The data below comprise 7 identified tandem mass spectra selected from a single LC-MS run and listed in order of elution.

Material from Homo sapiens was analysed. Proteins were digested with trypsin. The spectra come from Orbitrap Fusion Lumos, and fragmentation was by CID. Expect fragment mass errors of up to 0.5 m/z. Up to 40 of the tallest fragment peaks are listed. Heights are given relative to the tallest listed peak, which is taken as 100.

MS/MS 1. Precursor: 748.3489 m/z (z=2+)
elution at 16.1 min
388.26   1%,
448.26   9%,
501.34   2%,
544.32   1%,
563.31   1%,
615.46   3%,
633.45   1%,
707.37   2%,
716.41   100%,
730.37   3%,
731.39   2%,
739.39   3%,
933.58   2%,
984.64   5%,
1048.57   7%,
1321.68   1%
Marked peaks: y4 (448.26); y5 (563.31); b4 (544.32); b7 (933.58); b8 (1048.57); b11 (1321.68); precursor-H2O^2 (739.39)
Candidate: (tmt)-GAGEM(ox)LEDGSER
Estimated probability: 0.90
Modifications: a TMT 6/10/11-plex tag on the N-terminus and oxidation on M5; Monoisotopic mass: 1494.6823 Da; Mass error: +0.6 ppm; Bond coverage: 4 of 11; Stretches of unproven order: G1-E4, M5-E7, G9-E11

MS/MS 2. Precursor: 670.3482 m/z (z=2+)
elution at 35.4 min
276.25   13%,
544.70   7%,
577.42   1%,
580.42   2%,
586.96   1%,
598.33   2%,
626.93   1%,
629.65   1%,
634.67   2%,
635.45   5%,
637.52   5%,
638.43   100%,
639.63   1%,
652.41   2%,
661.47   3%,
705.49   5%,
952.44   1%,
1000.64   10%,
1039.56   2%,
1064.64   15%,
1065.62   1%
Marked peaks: y2 (276.25); y5 (635.45); b3 (577.42); b4 (705.49); b7 (1064.64); precursor-H2O^2 (661.47); b7+i (1065.62)
Candidate: (tmt)-AYLQPM(ox)DTR
Estimated probability: 0.99
Modifications: a TMT 6/10/11-plex tag on the N-terminus and oxidation on M6; Monoisotopic mass: 1338.6805 Da; Mass error: +1.0 ppm; Bond coverage: 3 of 8; Stretches of unproven order: A1-L3, P5-D7, T8-R9

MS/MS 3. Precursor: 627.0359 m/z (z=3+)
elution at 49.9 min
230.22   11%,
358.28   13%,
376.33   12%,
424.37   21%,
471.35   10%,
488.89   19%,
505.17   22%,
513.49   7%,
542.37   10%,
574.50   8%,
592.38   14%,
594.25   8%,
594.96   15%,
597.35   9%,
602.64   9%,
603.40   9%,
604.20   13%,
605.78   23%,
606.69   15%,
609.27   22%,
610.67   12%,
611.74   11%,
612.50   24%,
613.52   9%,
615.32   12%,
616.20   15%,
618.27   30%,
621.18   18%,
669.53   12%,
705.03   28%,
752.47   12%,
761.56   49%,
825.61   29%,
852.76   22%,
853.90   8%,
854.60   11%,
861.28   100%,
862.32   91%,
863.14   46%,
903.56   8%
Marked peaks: y1 (376.33); y3^2 (424.37); y4^2 (488.89); y6^2 (604.20); y7^2 (669.53); y8^2 (705.03); y9^2 (761.56); b2 (471.35); b3 (542.37); b6 (903.56); b1 or y1-H2O (358.28); b9^2 or y9-H2O^2 (752.47); precursor-H2O^3 (621.18)
Candidate: (tmt)-QLAMTEENK(tmt)K(tmt)
Estimated probability: 0.99
Modifications: a TMT 6/10/11-plex tag on the N-terminus, a TMT 6/10/11-plex tag on K9 and a TMT 6/10/11-plex tag on K10; Monoisotopic mass: 1878.0853 Da; Mass error: +0.3 ppm; Bond coverage: 7 of 9; Stretches of unproven order: T5-E6, N8-K9

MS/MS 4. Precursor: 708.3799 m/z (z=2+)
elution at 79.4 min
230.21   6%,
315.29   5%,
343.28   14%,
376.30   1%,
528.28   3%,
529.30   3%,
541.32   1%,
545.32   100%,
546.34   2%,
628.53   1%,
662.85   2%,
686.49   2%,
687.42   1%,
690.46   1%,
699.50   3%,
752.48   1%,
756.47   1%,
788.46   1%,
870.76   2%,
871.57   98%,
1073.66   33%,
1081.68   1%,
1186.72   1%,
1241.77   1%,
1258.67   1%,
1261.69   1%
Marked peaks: y4 (545.32); y10 (1073.66); b1 (343.28); b6 (756.47); b7 (871.57); b9 (1081.68); b10 (1241.77); a1 (315.29); precursor-H2O^2 (699.50); y4+i (546.34)
Candidate: (tmt)-LPTSGADPLC(cam)R
Estimated probability: 0.99
Modifications: a TMT 6/10/11-plex tag on the N-terminus and carbamidomethylation on C10; Monoisotopic mass: 1414.7441 Da; Mass error: +0.8 ppm; Bond coverage: 5 of 10; Stretches of unproven order: P2-A6, P8-L9

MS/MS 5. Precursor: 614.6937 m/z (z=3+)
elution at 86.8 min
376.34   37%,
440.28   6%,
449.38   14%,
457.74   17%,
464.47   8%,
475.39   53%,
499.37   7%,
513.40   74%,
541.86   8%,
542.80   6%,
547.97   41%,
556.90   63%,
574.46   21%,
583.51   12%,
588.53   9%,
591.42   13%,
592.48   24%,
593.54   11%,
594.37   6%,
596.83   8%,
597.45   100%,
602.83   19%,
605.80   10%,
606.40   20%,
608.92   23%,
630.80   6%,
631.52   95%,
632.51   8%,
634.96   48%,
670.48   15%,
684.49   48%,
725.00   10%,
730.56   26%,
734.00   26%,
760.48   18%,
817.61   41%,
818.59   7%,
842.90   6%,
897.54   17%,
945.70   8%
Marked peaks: y1 (376.34); y2 (475.39); y3 (574.46); y4 (631.52); y5 (730.56); y6 (817.61); y7 (945.70); y8^2 (541.86); y9^2 (592.48); b5 (760.48); b6 (897.54); b6^2 (449.38); b7^2 (513.40); b8^2 (556.90); b9^2 (606.40); b10^2 (634.96); b11^2 (684.49); b12^2 (734.00); y7-H2O^2 (464.47); y9-H2O^2 (583.51); b6-H2O^2 (440.28); b8-H2O^2 (547.97); b9-H2O^2 (597.45); b12-H2O^2 (725.00); precursor-H2O^3 (608.92); y4+i (632.51); y6+i (818.59)
Candidate: (tmt)-WGSVTHQSVGVVK(tmt)
Estimated probability: 0.99
Modifications: a TMT 6/10/11-plex tag on the N-terminus and a TMT 6/10/11-plex tag on K13; Monoisotopic mass: 1841.0565 Da; Mass error: +1.5 ppm; Bond coverage: 9 of 12; Stretches of unproven order: W1-V4

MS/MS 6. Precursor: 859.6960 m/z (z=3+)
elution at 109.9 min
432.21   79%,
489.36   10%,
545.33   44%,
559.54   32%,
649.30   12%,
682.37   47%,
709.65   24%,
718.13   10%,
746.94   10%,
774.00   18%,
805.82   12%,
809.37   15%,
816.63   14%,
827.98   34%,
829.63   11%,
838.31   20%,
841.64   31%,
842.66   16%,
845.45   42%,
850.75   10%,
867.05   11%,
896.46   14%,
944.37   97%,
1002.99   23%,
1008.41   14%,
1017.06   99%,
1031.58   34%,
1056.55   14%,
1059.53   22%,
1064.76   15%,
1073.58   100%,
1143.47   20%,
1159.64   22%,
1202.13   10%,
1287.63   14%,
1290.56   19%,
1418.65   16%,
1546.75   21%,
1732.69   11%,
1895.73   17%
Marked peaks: y3 (432.21); y4 (545.33); y5 (682.37); y6 (845.45); y7 (1031.58); y8 (1159.64); y9 (1287.63); y10^2 (718.13); y12^2 (841.64); b4 (649.30); b5 (809.37); b6 (896.46); b7 (1056.55); b8 (1143.47); b9 (1290.56); b10 (1418.65); b11 (1546.75); b11^2 (774.00); b12 (1732.69); b12^2 (867.05); b13 (1895.73); b14^2 (1017.06); b15^2 (1073.58); b17^2 (1202.13); b15-H2O^2 (1064.76); b10^2 or y10-NH3^2 (709.65)
Candidate: (tmt)-DGC(cam)SC(cam)SC(cam)SFQQWYHLPC(cam)R
Estimated probability: 0.99
Modifications: a TMT 6/10/11-plex tag on the N-terminus, carbamidomethylation on C3, carbamidomethylation on C5, carbamidomethylation on C7 and carbamidomethylation on C17; Monoisotopic mass: 2576.0656 Da; Mass error: +0.2 ppm; Bond coverage: 13 of 17; Stretches of unproven order: D1-S4, P16-C17

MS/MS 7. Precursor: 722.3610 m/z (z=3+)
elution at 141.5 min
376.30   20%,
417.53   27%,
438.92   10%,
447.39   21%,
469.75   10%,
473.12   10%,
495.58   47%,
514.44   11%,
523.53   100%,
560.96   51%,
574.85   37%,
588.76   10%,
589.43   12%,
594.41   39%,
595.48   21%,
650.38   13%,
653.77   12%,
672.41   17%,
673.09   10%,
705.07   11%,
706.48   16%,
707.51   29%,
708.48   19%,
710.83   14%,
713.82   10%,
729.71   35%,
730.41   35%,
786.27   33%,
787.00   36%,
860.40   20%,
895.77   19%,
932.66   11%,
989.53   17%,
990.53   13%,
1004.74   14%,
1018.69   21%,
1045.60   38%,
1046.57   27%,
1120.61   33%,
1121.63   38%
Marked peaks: y1 (376.30); y6^2 (417.53); y8 (1045.60); y8^2 (523.53); y9^2 (588.76); b3 (650.38); b6 (989.53); b7 (1120.61); b7^2 (560.96); b14^2 (895.77); y8-H2O^2 (514.44); b10-H2O^2 (706.48); b6+i (990.53); y8+i (1046.57)
Candidate: (tmt)-WSM(ox)PELMPDPSADSK(tmt)
Estimated probability: 0.90
Modifications: a TMT 6/10/11-plex tag on the N-terminus, oxidation on M3 and a TMT 6/10/11-plex tag on K15; Monoisotopic mass: 2164.0586 Da; Mass error: +1.2 ppm; Bond coverage: 5 of 14; Stretches of unproven order: W1-M3, P4-L6, P8-D9, P10-S14